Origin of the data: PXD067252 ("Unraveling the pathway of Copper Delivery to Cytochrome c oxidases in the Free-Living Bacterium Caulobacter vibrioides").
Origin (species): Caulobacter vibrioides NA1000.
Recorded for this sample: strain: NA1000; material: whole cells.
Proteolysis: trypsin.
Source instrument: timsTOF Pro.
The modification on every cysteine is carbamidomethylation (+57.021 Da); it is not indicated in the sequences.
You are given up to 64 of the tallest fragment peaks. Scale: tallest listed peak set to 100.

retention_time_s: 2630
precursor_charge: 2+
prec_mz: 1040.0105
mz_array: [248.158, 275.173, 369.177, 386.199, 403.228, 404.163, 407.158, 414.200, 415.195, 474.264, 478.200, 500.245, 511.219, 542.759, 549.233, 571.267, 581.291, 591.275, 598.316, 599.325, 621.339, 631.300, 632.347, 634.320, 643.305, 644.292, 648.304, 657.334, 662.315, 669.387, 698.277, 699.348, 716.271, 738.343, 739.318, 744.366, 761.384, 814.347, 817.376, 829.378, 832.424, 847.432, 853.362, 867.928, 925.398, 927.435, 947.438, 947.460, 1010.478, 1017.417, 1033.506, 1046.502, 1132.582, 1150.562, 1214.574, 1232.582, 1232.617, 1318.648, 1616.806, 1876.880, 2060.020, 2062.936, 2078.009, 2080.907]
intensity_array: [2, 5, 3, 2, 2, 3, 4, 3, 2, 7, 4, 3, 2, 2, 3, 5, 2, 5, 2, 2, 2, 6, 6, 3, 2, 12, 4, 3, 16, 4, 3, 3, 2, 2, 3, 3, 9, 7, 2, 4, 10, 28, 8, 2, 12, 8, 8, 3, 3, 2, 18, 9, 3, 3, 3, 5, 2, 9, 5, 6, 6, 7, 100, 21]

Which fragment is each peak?
847.43 -> y8; 1033.51 -> y9; 662.32 -> b6; 644.29 -> b6-H2O; 832.42 -> b8; 1046.50 -> b10; 1318.65 -> y12; 761.38 -> b7; 947.44 -> b9; 474.26 -> y5; 1876.88 -> y17-H2O; 591.28 -> b5; 275.17 -> y3; 1616.81 -> y15; 1232.58 -> b11; 407.16 -> internal YDQ; 744.37 -> b7-NH3; 414.20 -> internal DQAV; 1214.57 -> b11-H2O; 634.32 -> a6; 1132.58 -> y10; 621.34 -> y6; 386.20 -> y4-NH3; 403.23 -> y4

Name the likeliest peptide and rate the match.
- LAYDQAVADVWPEFAQAGK [very strong]